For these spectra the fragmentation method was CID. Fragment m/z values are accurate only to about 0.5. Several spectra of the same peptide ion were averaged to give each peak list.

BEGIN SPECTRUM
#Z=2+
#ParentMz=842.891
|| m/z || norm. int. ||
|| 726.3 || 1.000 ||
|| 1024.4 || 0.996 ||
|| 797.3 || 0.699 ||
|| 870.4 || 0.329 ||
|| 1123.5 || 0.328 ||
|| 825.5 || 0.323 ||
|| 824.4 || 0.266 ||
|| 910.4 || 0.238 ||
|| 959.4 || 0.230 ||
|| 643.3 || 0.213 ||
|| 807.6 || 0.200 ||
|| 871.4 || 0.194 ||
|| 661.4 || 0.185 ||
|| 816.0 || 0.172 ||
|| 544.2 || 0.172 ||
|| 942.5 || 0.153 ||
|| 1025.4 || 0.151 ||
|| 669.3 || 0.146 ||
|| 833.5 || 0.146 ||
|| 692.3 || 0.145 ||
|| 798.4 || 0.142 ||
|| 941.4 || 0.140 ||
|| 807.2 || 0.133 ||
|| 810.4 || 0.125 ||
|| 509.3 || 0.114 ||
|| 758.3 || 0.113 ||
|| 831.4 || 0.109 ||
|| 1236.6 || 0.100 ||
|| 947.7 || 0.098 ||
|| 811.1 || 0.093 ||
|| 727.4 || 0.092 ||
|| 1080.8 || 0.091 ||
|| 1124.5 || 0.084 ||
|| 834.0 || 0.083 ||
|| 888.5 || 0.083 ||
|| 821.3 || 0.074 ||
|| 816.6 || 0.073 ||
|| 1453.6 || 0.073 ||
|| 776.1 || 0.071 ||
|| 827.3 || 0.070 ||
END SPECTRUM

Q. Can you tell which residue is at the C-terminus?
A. Arginine, written R.

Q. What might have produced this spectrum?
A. EGDFLVNLAGC[+57.0215]NYGR, near certain

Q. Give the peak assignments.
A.
ion	m/z
y4	509.3
b5-18	544.2
b6-18	643.3
b6	661.4
y5	669.3
y12^2+	692.3
y6	726.3
y6 M+1	727.4
b7-17	758.3
y7	797.3
y7 M+1	798.4
precursor-18^2+	834.0
b8-18	870.4
b8	888.5
y8	910.4
b9-18	941.4
b9-17	942.5
b9	959.4
y9	1024.4
y9 M+1	1025.4
y10	1123.5
y10 M+1	1124.5
y11	1236.6
b13	1453.6

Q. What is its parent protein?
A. Uncharacterized alpha-1,2-galactosyltransferase C637.06 (SPAC637.06, P78817), residues 307 to 321.

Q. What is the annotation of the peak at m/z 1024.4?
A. The peak at m/z 1024.4 comes from y9, that is, the last 9 residues (NLAGCNYGR), charge 1+.

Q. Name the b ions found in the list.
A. b6, b8, b9 and b13.